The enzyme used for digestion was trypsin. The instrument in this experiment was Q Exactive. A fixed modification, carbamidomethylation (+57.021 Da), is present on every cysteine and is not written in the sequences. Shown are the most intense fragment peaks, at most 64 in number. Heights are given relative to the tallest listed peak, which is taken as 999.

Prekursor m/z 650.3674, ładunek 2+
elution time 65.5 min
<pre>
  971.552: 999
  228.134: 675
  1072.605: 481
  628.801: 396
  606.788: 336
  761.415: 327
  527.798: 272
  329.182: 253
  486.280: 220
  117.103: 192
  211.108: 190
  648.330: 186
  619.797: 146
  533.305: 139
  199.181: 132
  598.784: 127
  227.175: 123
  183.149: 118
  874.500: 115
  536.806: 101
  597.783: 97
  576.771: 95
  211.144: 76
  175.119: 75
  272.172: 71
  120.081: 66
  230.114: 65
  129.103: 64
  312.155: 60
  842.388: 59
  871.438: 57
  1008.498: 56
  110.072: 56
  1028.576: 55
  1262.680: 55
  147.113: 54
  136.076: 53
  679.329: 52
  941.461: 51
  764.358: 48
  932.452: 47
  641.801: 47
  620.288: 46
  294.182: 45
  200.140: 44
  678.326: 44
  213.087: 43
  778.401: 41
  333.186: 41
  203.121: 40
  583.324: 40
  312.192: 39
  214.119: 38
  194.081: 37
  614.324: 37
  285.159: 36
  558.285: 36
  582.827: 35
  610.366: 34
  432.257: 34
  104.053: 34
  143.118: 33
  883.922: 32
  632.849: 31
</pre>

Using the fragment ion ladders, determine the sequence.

Precursor m/z 650.3674, charge 2+, neutral mass 1298.720 Da.

The y-ion series, read from the C-terminus, with a start of 19.018 (water plus a proton):
y1 175.119: +156.101 = R
y3 333.186: +158.067 = tentatively A + S, or G + T, order unknown
y4 432.257: +99.071 = V
y5 533.305: +101.048 = T
y6 648.330: +115.025 = D
y7 761.415: +113.085 = L/I
y8 874.500: +113.085 = L/I
y9 971.552: +97.052 = P
y10 1072.605: +101.053 = T
Subtract the last y ion from the whole peptide (MH+): 227.12 = tentatively A + R, or L/I + N, or Q + V, order unknown

b ladder from the N-terminus, baseline proton = 1.007:
b2 228.134: +227.127 = tentatively A + R, or L/I + N, or Q + V, order unknown
b3 329.182: +101.048 = T

These steps get as far as <227.127>TPLLDTV<158.067>R, leaving the gaps open. L is written for L/I.

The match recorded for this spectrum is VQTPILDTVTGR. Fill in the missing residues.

VQ accounts for the 227.127 gap (calc. 227.127).
TG accounts for the 158.067 gap (calc. 158.069).
Whole peptide: calculated 1298.719 Da, measured 1298.720.

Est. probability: 0.99
Fragment matches: [(175.12, "y1"), (183.15, "internal PI-CO"), (199.18, "internal IL-CO"), (200.14, "a2"), (211.11, "b2-NH3"), (211.14, "internal PI"), (227.18, "internal IL"), (228.13, "b2"), (230.11, "internal QT"), (294.18, "internal TPI-H2O"), (312.16, "b3-NH3"), (312.19, "internal TPI"), (329.18, "b3"), (333.19, "y3"), (432.26, "y4"), (486.28, "y9++"), (527.80, "y10-H2O++"), (533.31, "y5"), (536.81, "y10++"), (648.33, "y6"), (761.42, "y7"), (874.50, "y8"), (971.55, "y9"), (1072.61, "y10")]